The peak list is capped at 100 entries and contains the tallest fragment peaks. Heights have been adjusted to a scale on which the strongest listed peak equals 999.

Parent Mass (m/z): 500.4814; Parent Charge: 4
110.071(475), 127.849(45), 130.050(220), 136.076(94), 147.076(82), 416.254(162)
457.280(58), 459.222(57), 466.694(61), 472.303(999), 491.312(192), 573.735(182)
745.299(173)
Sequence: DAYKDDHSVDIDDHILQ
Confidence: 80%
Observed mass: 1997.896 Da
Fragment matches:
mz,ion
110.071,immonium H
130.050,y1-NH3
136.076,immonium Y
147.076,y1
466.694,b8²⁺
573.735,b10²⁺
745.299,b13²⁺

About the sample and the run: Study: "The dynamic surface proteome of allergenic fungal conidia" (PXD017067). The peptides come from proteins digested with trypsin. Acquisition was done on Q Exactive.